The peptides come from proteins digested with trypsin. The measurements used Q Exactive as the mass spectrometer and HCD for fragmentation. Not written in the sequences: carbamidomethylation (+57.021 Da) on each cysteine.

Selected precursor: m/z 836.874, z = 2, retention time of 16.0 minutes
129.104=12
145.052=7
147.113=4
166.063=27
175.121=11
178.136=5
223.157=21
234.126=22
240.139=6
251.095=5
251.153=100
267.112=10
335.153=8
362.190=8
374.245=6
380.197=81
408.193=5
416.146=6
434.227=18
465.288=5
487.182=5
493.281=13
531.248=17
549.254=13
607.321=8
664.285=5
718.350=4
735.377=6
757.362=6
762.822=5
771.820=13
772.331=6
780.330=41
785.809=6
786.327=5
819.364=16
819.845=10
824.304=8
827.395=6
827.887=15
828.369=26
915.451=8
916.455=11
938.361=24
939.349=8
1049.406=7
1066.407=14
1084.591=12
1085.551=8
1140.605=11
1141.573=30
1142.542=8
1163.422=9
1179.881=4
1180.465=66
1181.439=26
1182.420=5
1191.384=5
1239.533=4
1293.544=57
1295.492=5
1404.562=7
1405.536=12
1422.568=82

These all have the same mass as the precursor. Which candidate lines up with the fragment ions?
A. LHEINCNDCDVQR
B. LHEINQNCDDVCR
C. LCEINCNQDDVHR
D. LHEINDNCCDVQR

LHEINQNCDDVCR, choice B. Compare the matched b and y ions: 10 for A, 17 for B, 2 for C and 10 for D.

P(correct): 0.99
Interpreted peaks: 175.121 is y1, 223.157 is a2, 251.153 is b2, 267.112 is internal HE, 335.153 is y2, 362.190 is b3-H2O, 380.197 is b3, 434.227 is y3, 465.288 is a4, 493.281 is b4, 531.248 is y4-H2O, 549.254 is y4, 607.321 is b5, 664.285 is y5, 718.350 is b6-NH3, 735.377 is b6, 771.820 is y12-NH3++, 780.330 is y12++, 824.304 is y6, 828.369 is parent-NH3++, 938.361 is y7, 1049.406 is y8-NH3, 1066.407 is y8, 1163.422 is y9-NH3, 1180.465 is y9, 1239.533 is b10, 1293.544 is y10, 1404.562 is y11-H2O, 1405.536 is y11-NH3, 1422.568 is y11